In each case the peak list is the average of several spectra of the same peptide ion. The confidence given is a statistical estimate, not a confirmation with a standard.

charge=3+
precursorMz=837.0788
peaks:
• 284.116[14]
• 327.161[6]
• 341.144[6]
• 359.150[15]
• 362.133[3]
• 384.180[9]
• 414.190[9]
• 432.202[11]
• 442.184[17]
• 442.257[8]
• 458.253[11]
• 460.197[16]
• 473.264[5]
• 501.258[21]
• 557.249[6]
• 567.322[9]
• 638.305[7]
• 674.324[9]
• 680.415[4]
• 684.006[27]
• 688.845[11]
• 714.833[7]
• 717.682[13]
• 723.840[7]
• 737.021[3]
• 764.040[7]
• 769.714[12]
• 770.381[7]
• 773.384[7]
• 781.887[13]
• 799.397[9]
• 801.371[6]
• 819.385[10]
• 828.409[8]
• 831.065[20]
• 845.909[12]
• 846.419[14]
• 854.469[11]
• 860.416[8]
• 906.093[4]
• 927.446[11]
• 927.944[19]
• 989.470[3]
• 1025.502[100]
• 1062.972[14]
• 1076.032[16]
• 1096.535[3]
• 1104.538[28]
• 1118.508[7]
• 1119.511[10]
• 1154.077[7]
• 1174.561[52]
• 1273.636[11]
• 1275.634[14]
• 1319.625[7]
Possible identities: {"DSVGTPVYQWGDVNHSSIGVVHR": "99%"}
Modifications: none
Calculated mass: 2508.2146 Da
Bond coverage: 12 of 22
Fragment ions:
- 284.116: b3-H2O
- 341.144: b4-H2O
- 359.150: b4
- 432.202: a5
- 442.184: b5-H2O
- 460.197: b5
- 557.249: b6
- 567.322: y5
- 638.305: b7-H2O
- 674.324: PVYQW internal
- 680.415: y6
- 688.845: y13^2
- 769.714: y21^3
- 773.384: y14-NH3^2
- 781.887: y14^2
- 801.371: b8-H2O
- 819.385: b8
- 831.065: precursor-H2O^3
- 845.909: y15^2
- 846.419: y15^2+i
- 854.469: y8
- 927.446: y16^2
- 927.944: y16^2+i
- 1025.502: y18^2
- 1076.032: y19^2
- 1104.538: y20^2
- 1154.077: y21^2

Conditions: Sample species: Zea mays. Fragmentation by CID.